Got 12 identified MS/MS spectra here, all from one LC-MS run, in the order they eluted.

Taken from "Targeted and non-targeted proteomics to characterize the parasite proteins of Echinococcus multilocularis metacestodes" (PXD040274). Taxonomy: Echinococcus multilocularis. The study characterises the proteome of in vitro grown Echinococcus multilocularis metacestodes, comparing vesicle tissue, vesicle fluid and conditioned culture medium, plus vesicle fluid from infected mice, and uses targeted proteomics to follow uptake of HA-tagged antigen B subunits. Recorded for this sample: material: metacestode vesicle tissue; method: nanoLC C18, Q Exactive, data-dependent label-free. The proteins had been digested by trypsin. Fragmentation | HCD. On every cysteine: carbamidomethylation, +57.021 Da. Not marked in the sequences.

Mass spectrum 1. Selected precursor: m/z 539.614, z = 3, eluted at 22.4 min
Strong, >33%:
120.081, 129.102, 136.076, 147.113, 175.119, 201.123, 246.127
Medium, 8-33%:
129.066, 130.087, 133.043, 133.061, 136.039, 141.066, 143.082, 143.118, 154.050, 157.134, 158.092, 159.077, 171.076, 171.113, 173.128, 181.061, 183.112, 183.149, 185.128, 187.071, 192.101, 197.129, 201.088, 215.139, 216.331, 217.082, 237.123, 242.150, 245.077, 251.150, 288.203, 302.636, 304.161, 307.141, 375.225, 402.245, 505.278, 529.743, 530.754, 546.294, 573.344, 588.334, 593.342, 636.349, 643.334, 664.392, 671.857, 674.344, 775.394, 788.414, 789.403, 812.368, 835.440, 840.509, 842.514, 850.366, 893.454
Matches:
1) CIVRNPTTGALEER picked at isotope +1 - 0.99
Mods: only the fixed ones
Molecular formula: C66H114N22O23S
Bonds covered: 6 of 13
Stretches of unproven order: C1-I2, V3-N5, P6-T7, G9-E12
What each peak is:
175.12 → y1
246.13 → a2
133.04 → a1
643.33 → b5
775.39 → y7
674.34 → y6
304.16 → y2
671.86 → y12++
158.09 → y1-NH3

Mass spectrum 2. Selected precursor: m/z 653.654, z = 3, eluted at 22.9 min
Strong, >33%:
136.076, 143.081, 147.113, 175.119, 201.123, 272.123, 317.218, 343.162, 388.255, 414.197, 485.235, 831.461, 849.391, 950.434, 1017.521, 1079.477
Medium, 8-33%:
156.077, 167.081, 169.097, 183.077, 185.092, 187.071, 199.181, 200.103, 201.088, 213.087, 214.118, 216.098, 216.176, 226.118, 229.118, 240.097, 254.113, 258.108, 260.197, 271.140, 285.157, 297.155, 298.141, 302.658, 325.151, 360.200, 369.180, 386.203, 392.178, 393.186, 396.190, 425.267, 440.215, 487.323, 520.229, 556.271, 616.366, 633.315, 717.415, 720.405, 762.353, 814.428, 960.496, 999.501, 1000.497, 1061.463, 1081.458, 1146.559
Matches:
1) AAEAAAAQQEGENTEVAGLK picked at isotope +1 - 0.99
Mods: none
Molecular formula: C80H132N24O33
Bonds covered: 17 of 19
Stretches of unproven order: none
What each peak is:
201.12 → internal EV-CO
143.08 → b2
272.12 → b3
1017.52 → y10
147.11 → y1
388.26 → y4
831.46 → y8
485.24 → b6
343.16 → b4
317.22 → y3
414.20 → b5
229.12 → internal EV
717.42 → y7
214.12 → internal AAA
200.10 → internal AQ
1146.56 → y11
487.32 → y5
201.09 → internal AE
396.19 → b5-H2O
285.16 → internal AAAA
258.11 → internal QE
325.15 → b4-H2O
240.10 → internal QE-H2O
616.37 → y6
260.20 → y2
960.50 → y9
254.11 → b3-H2O
271.14 → internal AAQ
556.27 → b7
1000.50 → y10-NH3
814.43 → y8-NH3
187.07 → internal EG
999.50 → y10-H2O
216.10 → internal NT
386.20 → a5
183.08 → internal AE-H2O

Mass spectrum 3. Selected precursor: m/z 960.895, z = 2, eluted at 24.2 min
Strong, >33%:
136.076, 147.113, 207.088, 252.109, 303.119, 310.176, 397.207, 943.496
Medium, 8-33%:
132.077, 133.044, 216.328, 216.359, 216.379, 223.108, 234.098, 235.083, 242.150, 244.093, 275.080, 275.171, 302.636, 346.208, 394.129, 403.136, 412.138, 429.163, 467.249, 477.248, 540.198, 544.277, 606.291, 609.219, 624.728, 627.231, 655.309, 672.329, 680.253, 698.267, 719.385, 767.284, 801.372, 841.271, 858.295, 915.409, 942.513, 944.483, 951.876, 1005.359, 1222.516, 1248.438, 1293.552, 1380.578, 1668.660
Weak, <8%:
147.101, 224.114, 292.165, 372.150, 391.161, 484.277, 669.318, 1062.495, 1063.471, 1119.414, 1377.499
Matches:
1) HNCQSACFNEQFSYK picked at isotope +1 - 0.99
Mods: only the fixed ones
Molecular formula: C81H114N24O27S2
Bonds covered: 13 of 14
Stretches of unproven order: H1-N2
What each peak is:
252.11 → b2
147.11 → y1
397.21 → y3
310.18 → y2
136.08 → imm. Y
235.08 → b2-NH3
544.28 → y4
858.30 → b7
698.27 → b6
540.20 → b4
1005.36 → b8
275.08 → internal NC
624.73 → b10++
1380.58 → y11
951.88 → parent-NH3++
680.25 → b6-H2O
1248.44 → b10
412.14 → b3
655.31 → y5-NH3
1293.55 → y10
1222.52 → y9
801.37 → y6
244.09 → internal NE
915.41 → y7
609.22 → b5-H2O
672.33 → y5
394.13 → b3-H2O
1668.66 → y13
234.10 → b2-H2O
627.23 → b5
841.27 → b7-NH3
403.14 → internal NCQ
133.04 → imm. C(cam)
224.11 → a2
391.16 → internal FNE
292.17 → y2-H2O
1062.50 → y8
372.15 → internal NEQ
1119.41 → b9

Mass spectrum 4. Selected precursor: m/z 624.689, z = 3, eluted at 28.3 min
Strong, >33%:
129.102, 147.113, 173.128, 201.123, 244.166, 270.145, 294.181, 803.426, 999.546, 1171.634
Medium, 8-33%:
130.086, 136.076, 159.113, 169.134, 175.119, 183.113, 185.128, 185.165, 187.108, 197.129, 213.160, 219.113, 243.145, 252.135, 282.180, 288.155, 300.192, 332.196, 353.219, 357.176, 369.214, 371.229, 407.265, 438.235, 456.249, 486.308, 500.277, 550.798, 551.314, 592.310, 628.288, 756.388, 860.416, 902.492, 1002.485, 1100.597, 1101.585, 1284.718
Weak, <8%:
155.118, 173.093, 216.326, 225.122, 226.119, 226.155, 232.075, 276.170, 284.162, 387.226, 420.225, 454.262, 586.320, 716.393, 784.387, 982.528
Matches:
1) ISSISVIATPVSTENKPK picked at isotope +1 - 0.99
Mods: none
Molecular formula: C82H143N21O28
Bonds covered: 12 of 17
Stretches of unproven order: I1-S2, I4-V6, T13-E14, N15-K16
What each peak is:
999.55 → y9
173.13 → a2
270.15 → b3-H2O
129.10 → y1-H2O
201.12 → b2
803.43 → y7
147.11 → y1
244.17 → y2
1171.63 → y11
500.28 → y9++
169.13 → internal PV-CO
1100.60 → y10
183.11 → b2-H2O
369.21 → internal ATPV
300.19 → internal ISV
187.11 → internal SV
130.09 → y1-NH3
197.13 → internal PV
185.17 → internal VI-CO
288.16 → b3
159.11 → internal SV-CO
1284.72 → y12
282.18 → internal ISV-H2O
185.13 → internal IA
902.49 → y8
550.80 → y10++
371.23 → internal SVIA
213.16 → internal VI
486.31 → y4
243.15 → internal NK
173.09 → internal AT
716.39 → y6
226.16 → y2-H2O
284.16 → internal PVS
586.32 → y11++
982.53 → y9-NH3
387.23 → internal SISV

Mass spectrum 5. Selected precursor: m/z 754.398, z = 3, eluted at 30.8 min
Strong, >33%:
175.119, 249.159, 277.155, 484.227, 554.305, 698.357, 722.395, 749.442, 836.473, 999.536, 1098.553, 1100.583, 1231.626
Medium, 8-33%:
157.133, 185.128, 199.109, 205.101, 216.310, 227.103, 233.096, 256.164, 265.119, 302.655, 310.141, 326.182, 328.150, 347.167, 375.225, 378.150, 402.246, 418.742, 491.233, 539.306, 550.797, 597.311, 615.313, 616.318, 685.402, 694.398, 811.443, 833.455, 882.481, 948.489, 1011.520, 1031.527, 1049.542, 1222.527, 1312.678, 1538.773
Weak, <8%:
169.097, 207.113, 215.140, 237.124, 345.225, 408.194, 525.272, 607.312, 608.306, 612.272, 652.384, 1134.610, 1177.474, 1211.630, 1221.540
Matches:
1) RVPSNPAPETLSEALTIHGDR picked at isotope +1 - 0.99
Mods: none
Molecular formula: C96H158N30O33
Bonds covered: 14 of 20
Stretches of unproven order: R1-N5, P8-E9, G19-D20
What each peak is:
722.40 → b7
554.31 → b5
1098.55 → y10
175.12 → y1
698.36 → y6
484.23 → y4
882.48 → y8
811.44 → y7
694.40 → a7
310.14 → internal PET-H2O
185.13 → internal AL
1011.52 → y9
227.10 → internal PE
597.31 → y5
328.15 → internal PET
1538.77 → y14
157.13 → internal AL-CO
1049.54 → b10
347.17 → y3
1031.53 → b10-H2O
326.18 → b6++
948.49 → b9
1312.68 → y12
199.11 → internal PE-CO
169.10 → internal PA
525.27 → b10++
1211.63 → y11
215.14 → internal TL

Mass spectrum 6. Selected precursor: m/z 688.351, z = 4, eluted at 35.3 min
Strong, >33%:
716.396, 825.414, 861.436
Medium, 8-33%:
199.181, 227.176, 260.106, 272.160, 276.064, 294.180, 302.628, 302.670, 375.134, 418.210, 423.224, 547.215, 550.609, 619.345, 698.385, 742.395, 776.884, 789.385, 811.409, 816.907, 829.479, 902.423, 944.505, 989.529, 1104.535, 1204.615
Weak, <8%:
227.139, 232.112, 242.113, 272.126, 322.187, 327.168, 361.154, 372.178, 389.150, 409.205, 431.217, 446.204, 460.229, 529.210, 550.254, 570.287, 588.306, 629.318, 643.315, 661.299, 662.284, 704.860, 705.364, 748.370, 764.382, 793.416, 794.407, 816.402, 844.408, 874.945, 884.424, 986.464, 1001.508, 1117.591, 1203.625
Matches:
1) LLEETGVCVVPGSGFSQKPGTFHFR picked at isotope +1 - 0.99
Mods: only the fixed ones
Molecular formula: C124H189N33O36S
Bonds covered: 14 of 24
Stretches of unproven order: E3-V7, G14-F15, G20-H23, F24-R25
What each peak is:
825.41 → y15++
861.44 → y7
776.88 → y14++
260.11 → internal VC
199.18 → a2
989.53 → y8
742.40 → b7
550.61 → y15+++
227.18 → b2
902.42 → b8
816.91 → y15-NH3++
1204.62 → y10
232.11 → internal VC-CO
764.38 → y6
1117.59 → y9
816.40 → y15-H2O++
748.37 → y13++
874.95 → y16++
705.36 → y12++ M+1
446.20 → internal PGSGF
884.42 → b8-H2O
322.19 → y2
242.11 → internal PGS
431.22 → y7++
704.86 → y12++
1001.51 → b9
588.31 → y4-H2O
844.41 → y7-NH3
372.18 → internal LEE

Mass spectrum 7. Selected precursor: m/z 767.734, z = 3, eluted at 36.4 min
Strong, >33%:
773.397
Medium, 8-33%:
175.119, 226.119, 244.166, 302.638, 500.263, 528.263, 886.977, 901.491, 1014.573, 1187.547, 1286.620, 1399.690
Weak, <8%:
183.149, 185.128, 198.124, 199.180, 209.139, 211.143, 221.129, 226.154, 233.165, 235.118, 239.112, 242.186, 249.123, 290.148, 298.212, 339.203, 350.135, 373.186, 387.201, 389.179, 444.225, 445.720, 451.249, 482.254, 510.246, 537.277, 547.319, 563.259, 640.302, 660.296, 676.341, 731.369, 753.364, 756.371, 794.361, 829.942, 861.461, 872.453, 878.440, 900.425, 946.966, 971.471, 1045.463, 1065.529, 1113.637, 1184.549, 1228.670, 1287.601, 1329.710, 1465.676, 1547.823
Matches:
1) AAFTHPQFATDVLKPLQMER picked at isotope +1 - 0.99
Mods: none
Molecular formula: C104H162N28O29S
Bonds covered: 13 of 19
Stretches of unproven order: A1-F3, T4-H5, P6-Q7, Q17-E19
What each peak is:
773.40 → y6
226.12 → internal PQ
1187.55 → b11
901.49 → y7
175.12 → y1
1014.57 → y8
886.98 → y15++
500.26 → a5
1286.62 → b12
528.26 → b5
1399.69 → b13
373.19 → b4-H2O
563.26 → y4
387.20 → y6++
660.30 → internal PQFATD
183.15 → internal PL-CO
676.34 → y5
242.19 → internal LK
753.36 → b7
339.20 → internal PLQ
1113.64 → y9
451.25 → y7++
900.43 → b8
971.47 → b9
221.13 → internal FT-CO
510.25 → b5-H2O
1228.67 → y10
198.12 → internal PQ-CO
235.12 → internal HP
1547.82 → y13
444.23 → internal PQFA
226.15 → internal KP
756.37 → y6-NH3
1329.71 → y11
211.14 → internal PL
249.12 → internal FT
290.15 → b3
829.94 → y14-NH3++
239.11 → internal TH

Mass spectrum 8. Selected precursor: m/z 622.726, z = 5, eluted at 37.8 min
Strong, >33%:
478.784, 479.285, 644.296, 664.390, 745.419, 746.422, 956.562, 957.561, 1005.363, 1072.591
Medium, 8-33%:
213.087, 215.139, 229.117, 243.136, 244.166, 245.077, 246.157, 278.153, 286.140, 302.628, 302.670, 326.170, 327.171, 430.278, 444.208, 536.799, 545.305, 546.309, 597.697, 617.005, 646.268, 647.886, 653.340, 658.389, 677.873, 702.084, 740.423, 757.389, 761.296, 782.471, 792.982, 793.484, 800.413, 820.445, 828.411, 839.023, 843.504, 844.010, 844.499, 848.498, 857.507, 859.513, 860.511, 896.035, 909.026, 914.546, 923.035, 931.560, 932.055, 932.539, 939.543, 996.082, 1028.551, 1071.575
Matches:
1) AKEDSDDEDIEANILRPAGLQLRPALMK picked at isotope +1 - 0.90
Mods: none
Molecular formula: C132H222N38O46S
Bonds covered: 13 of 27
Stretches of unproven order: A1-D4, S5-D6, L15-R16, P17-L20, Q21-L26, M27-K28
What each peak is:
957.56 → y8 M+1
664.39 → y18+++
1005.36 → b9
479.29 → y8++ M+1
956.56 → y8
478.78 → y8++
932.06 → y17++ M+1
761.30 → b7
996.08 → y18++
931.56 → y17++
646.27 → b6
278.15 → y2
896.04 → y16++
597.70 → y16+++
939.54 → y8-NH3
782.47 → y14++
444.21 → b4
702.08 → y19+++
647.89 → y12++
839.02 → y15++
740.42 → y20+++

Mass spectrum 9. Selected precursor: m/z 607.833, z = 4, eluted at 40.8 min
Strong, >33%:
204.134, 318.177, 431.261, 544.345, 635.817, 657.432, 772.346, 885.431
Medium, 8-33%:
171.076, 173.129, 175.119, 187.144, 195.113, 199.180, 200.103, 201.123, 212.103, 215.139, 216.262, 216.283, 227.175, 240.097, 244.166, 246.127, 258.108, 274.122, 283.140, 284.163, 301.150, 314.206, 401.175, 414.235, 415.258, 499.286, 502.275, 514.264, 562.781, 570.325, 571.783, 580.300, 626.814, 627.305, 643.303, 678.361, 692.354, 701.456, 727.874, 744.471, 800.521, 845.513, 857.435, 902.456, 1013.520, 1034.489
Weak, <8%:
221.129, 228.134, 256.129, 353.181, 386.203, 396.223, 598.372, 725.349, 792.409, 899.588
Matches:
1) DREIEEIKEQLAQTSLIINGK picked at isotope +1 - 0.98
Mods: none
Molecular formula: C104H179N29O37
Bonds covered: 17 of 20
Stretches of unproven order: D1-E3, G20-K21
What each peak is:
885.43 → b7
431.26 → y4
772.35 → b6
544.35 → y5
318.18 → y3
635.82 → b10++
657.43 → y6
204.13 → y2
643.30 → b5
744.47 → y7
845.51 → y8
199.18 → internal LI-CO
301.15 → y3-NH3
514.26 → b4
692.35 → b11++
173.13 → internal SL-CO
727.87 → b12++
562.78 → b9-H2O++
227.18 → internal LI
499.29 → internal IKEQ
627.31 → b10-NH3++
414.24 → y4-NH3
1013.52 → b8
201.12 → internal SL
857.44 → a7
571.78 → b9++
401.18 → b3
200.10 → internal AQ
240.10 → internal EQ-H2O
626.81 → b10-H2O++
415.26 → internal TSLI
314.21 → internal SLI
258.11 → internal EQ
386.20 → internal KEQ
228.13 → internal IN

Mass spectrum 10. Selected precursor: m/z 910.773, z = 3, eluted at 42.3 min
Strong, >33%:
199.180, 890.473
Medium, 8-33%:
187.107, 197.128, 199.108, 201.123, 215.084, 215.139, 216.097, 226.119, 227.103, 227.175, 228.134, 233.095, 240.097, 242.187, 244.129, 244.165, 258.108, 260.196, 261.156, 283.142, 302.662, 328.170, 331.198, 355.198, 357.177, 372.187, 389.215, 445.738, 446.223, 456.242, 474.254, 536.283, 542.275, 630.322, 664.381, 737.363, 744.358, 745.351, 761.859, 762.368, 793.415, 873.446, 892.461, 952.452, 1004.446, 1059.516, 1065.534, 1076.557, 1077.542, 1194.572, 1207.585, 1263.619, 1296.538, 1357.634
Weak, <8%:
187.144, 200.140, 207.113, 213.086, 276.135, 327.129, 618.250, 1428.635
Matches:
1) ILKDDVFHDFYEMWPEKFQNK picked at isotope +1 - 0.99
Mods: none
Molecular formula: C129H181N29O35S
Bonds covered: 10 of 20
Stretches of unproven order: K3-D9, F10-E12, N20-K21
What each peak is:
890.47 → y7
199.18 → a2
536.28 → y4
1076.56 → y8
873.45 → y7-NH3
355.20 → internal PEK
445.74 → y7++
261.16 → y2
542.28 → b9++
664.38 → y5
227.10 → internal PE
227.18 → b2
372.19 → y3-NH3
761.86 → b12++
793.42 → y6
630.32 → internal PEKFQ
1059.52 → y8-NH3
199.11 → internal PE-CO
244.13 → y2-NH3
389.22 → y3
1065.53 → b9-H2O
242.19 → internal LK
1207.59 → y9
276.14 → internal FQ

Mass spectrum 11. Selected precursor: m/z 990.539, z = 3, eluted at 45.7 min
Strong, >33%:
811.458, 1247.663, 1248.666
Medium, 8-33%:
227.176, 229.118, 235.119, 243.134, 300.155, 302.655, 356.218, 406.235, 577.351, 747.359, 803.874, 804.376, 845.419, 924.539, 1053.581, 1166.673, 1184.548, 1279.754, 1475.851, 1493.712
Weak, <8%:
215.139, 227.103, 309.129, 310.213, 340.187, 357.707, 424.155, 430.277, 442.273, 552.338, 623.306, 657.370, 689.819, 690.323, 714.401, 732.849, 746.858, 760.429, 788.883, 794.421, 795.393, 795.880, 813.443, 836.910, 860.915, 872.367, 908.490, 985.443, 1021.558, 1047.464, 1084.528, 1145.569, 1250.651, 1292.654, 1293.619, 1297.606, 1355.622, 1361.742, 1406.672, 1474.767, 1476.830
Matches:
1) IIELGPHPCQFNSPVLLEIPHFAALR picked at isotope +1 - 0.99
Mods: only the fixed ones
Molecular formula: C138H214N36O35S
Bonds covered: 17 of 25
Stretches of unproven order: G5-H7, P8-Q10, A23-R26
What each peak is:
811.46 → y7
1053.58 → y9
1166.67 → y10
924.54 → y8
227.18 → b2
356.22 → b3
1279.75 → y11
406.24 → y7++
243.13 → internal IE
747.36 → b13++
1493.71 → b13
235.12 → internal PH
1475.85 → y13
577.35 → y5
300.16 → internal ELG
845.42 → b15++
357.71 → y6++
310.21 → internal PVL
1292.65 → b11
1406.67 → b12
795.88 → b14++
215.14 → internal IE-CO
430.28 → y4
714.40 → y6
760.43 → b7
794.42 → y7-NH3
836.91 → b15-NH3++
552.34 → internal PVLLE
1145.57 → b10
1250.65 → y22++
340.19 → internal EIP

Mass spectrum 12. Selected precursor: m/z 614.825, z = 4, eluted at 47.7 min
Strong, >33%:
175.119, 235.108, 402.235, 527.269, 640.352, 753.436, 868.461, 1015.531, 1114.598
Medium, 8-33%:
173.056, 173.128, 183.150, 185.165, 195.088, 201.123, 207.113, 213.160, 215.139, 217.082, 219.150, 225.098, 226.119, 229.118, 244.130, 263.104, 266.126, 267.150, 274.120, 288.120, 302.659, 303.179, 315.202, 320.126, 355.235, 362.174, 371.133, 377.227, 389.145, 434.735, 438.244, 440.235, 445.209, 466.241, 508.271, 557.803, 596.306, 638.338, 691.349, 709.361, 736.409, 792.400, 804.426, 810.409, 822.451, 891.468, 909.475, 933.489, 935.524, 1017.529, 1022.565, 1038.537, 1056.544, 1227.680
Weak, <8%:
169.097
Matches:
1) GDFSIAGHSLGSVIVFDLLSHQR picked at isotope +1 - 0.99
Mods: none
Molecular formula: C110H171N31O33
Bonds covered: 12 of 22
Stretches of unproven order: G1-D2, S4-V13
What each peak is:
527.27 → y4
1015.53 → y8
868.46 → y7
640.35 → y5
753.44 → y6
1114.60 → y9
175.12 → y1
235.11 → internal FS
173.13 → internal SI-CO
201.12 → internal SI
440.24 → y3
173.06 → b2
508.27 → y8++
303.18 → y2
185.17 → internal VI-CO
362.17 → internal VFD
207.11 → internal FS-CO
389.15 → b4-H2O
1227.68 → y10
213.16 → internal VI
466.24 → internal LSHQ
557.80 → y9++
263.10 → internal DF
195.09 → internal GH
226.12 → internal GSV-H2O
736.41 → y6-NH3
434.74 → y7++
320.13 → b3
229.12 → internal DL
377.23 → y6++
266.13 → internal HQ
225.10 → internal HS
244.13 → internal GSV